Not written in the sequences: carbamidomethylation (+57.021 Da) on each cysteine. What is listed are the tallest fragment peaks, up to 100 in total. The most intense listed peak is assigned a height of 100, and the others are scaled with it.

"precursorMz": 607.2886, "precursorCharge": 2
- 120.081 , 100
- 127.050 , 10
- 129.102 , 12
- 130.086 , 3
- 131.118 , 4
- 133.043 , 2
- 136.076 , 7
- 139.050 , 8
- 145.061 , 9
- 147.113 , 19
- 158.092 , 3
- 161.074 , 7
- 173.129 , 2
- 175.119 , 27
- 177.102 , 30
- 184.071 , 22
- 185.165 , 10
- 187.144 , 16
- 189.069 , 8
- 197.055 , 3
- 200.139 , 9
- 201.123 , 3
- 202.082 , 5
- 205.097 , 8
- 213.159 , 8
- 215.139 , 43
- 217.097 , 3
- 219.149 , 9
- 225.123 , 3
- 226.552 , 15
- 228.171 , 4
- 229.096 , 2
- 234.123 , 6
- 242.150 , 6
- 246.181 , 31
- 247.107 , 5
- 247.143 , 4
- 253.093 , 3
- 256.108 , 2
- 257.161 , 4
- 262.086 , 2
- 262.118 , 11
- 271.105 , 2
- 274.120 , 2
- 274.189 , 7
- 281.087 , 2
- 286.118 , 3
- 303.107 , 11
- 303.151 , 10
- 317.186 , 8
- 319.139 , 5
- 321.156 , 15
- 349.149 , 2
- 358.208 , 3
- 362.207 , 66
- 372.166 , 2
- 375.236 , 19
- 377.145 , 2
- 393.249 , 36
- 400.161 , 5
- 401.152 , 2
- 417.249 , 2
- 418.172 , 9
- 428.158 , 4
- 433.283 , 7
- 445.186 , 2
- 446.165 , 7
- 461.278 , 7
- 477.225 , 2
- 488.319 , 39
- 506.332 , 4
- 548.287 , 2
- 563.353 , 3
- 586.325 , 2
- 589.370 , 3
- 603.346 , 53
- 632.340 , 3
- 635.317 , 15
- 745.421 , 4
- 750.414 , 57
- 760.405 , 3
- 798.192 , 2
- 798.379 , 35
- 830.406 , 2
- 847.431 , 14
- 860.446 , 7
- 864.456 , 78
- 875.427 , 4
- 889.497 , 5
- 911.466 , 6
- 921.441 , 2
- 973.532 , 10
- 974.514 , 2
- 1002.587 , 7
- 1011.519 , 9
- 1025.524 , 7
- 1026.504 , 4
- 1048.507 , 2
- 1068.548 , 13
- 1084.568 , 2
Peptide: GMNIYSMIER
Certainty: probable
Mods: none
Calculated monoisotopic mass: 1212.5631 Da
Mass error: -0.4 ppm
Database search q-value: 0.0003
Measured neutral mass: 1212.563 Da
Stretches of unproven order: G1-M2, I8-E9
Fragment annotation:
m/z 136.076: immonium Y
m/z 158.092: y1-NH3
m/z 161.074: a2
m/z 175.119: y1
m/z 189.069: b2
m/z 303.107: b3
m/z 417.249: y3
m/z 548.287: y4
m/z 635.317: y5
m/z 798.379: y6
m/z 911.466: y7

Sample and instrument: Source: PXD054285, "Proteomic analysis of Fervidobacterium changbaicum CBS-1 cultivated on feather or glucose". Organism of origin: Fervidobacterium changbaicum. The sample: strain: CBS-1; genome: CP026721. Cleavage enzyme: trypsin. Which instrument? Orbitrap Exploris 480.